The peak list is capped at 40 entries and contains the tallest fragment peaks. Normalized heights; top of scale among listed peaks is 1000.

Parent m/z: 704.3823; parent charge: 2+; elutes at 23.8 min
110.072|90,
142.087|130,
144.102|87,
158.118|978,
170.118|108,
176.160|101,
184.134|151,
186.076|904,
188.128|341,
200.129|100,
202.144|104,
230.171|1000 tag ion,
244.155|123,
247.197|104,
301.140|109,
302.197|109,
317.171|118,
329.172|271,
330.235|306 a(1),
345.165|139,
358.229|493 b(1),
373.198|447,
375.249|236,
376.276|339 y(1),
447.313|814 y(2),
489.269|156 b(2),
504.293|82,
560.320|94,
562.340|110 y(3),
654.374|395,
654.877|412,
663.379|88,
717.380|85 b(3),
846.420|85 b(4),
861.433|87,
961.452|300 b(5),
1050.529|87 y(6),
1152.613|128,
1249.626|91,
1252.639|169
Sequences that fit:
#1 (tmt)-QMK(succ)EDAK(tmt) 90%
Mods: a TMT 6/10/11-plex tag on the N-terminus, succinylation on K3 and a TMT 6/10/11-plex tag on K7
Elemental formula: C54[13C]8H104N12[15N]2O20S
Calculated mass: 1406.7481 Da
Precursor mass error: +1.4 ppm
Share of listed intensity explained: 37%
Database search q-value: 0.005
Species: Mus musculus
Order not shown by the fragments: none

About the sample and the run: Biological source: Mus musculus. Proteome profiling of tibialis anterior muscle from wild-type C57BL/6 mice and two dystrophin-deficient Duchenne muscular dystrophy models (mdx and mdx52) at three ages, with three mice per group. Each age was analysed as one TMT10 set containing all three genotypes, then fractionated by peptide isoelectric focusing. For digestion, trypsin was used. The peptide ions were fragmented by HCD; the mass spectrometer was Q Exactive.